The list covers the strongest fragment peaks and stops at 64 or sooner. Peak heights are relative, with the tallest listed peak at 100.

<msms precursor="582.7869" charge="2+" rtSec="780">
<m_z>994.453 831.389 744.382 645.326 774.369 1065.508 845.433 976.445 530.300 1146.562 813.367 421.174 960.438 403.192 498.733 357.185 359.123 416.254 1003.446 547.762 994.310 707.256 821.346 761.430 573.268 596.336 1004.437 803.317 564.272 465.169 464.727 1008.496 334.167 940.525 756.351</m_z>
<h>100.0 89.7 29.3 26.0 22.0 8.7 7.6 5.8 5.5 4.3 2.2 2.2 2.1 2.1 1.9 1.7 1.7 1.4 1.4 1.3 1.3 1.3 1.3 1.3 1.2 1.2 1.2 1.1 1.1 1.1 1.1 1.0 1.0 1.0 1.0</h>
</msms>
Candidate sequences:
#1 AVYGEDNQLR (0.99)
Mods: none
Calculated mass: 1163.5571 Da
Share of listed intensity explained: 75%
Cleavages seen: 6 of 9
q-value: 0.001
Source protein: Glutamine synthetase (PDIGIT_LOCUS3313, A0A9W4XJ08)
Residues: 284-293
Measured neutral mass: 1163.559 Da
Residues whose order the peaks leave open: A1-V2, Q8-R10
Fragment matches: 416.254 y3; 530.300 y4; 645.326 y5; 756.351 y6-H2O; 774.369 y6; 831.389 y7; 976.445 y8-H2O; 994.453 y8

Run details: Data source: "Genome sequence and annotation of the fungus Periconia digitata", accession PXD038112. The sample under study is from Periconia digitata. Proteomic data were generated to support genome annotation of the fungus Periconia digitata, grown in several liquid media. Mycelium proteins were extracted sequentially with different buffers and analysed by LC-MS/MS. The sample: strain: Y3 (CNCM I-4278); material: mycelium. Digestion of the proteins employed trypsin. Mass spectrometer: timsTOF Pro.